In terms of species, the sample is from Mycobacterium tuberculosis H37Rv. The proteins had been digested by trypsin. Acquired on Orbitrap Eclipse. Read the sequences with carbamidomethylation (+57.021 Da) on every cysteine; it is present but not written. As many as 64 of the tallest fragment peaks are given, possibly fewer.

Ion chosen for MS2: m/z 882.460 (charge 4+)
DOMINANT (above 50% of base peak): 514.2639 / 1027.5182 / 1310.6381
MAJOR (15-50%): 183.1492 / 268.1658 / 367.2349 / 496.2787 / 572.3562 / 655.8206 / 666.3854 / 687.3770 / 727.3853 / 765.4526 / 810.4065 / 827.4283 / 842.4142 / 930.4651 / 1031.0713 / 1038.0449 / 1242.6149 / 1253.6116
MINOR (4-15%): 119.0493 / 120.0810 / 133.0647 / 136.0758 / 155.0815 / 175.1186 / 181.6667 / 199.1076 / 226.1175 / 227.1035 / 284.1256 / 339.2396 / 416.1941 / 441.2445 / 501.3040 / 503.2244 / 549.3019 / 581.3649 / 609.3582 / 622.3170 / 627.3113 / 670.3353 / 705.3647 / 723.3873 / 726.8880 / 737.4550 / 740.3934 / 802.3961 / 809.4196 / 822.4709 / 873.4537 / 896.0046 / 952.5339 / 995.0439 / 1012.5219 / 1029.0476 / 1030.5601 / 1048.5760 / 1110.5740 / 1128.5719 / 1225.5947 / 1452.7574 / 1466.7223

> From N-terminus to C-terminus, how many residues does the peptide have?
The peptide is 35 residues long.

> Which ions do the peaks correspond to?
1027.5182 is y_10 | 514.2639 is y_10²⁺ | 1310.6381 is y_13 | 1038.0449 is y_21²⁺ | 1242.6149 is b_12 | 1253.6116 is y_12 | 496.2787 is int(PGLVE) | 367.2349 is int(PGLV) | 655.8206 is y_13²⁺ | 827.4283 is b_8 | 572.3562 is y_5 | 268.1658 is int(IPG) | 687.3770 is y_6 | 810.4065 is b_8-NH3 | 930.4651 is y_9 | 802.3961 is y_7 | 609.3582 is int(PGLVEL) | 1466.7223 is y_15 | 155.0815 is int(PG) | 1110.5740 is b_11-H2O | 227.1035 is int(PE) | 1225.5947 is b_12-NH3 | 740.3934 is b_7 | 284.1256 is int(GPE) | 627.3113 is y_12²⁺ | 809.4196 is b_8-H2O | 175.1186 is y_1 | 416.1941 is int(PFGN) | 441.2445 is b_4 | 705.3647 is y_14²⁺ | 873.4537 is y_8 | 199.1076 is int(PT) | 622.3170 is b_6-NH3 | 1128.5719 is b_11 | 120.0810 is F immonium | 1029.0476 is y_21-H2O²⁺ | 1452.7574 is b_14 | 226.1175 is int(PGA)

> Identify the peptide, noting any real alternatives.
VLNNPTTSPFGNPIPGLVELGVGPEPGADDANLVR
How sure: 0.99

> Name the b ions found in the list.
b4, b7, b8, b11, b12 and b14.

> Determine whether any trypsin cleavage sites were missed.
Missed cleavages: none.